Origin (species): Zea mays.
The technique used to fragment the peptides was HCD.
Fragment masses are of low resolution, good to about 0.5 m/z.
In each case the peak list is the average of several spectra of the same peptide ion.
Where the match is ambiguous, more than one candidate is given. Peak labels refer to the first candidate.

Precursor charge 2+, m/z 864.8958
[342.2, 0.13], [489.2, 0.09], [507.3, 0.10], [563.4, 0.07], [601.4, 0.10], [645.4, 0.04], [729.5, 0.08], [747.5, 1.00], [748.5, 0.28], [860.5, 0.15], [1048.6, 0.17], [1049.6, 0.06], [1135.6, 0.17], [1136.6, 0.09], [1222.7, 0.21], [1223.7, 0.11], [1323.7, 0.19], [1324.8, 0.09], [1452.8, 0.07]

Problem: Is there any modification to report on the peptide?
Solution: Yes. Mods: oxidation on M1.

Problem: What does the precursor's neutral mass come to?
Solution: Result 1727.777 Da; calc: (m/z − 1.00728) × 2.

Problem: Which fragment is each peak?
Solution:
ion	m/z
y5	563.4
y7 +PS	747.5
y8 +L	860.5
y10 +ST	1048.6
y11 +S	1135.6
y12 +S	1222.7
y13 +T	1323.7
y14 +E	1452.8
b4	507.3
y7-H2O	729.5
b4-H2O	489.2
y7 isotope	748.5
y10 isotope	1049.6
y11 isotope	1136.6
y12 isotope	1223.7
y13 isotope	1324.8

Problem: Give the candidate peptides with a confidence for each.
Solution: M(+15.99)EETSSSTLPSTSDIK (0.99)

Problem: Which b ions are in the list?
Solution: b4.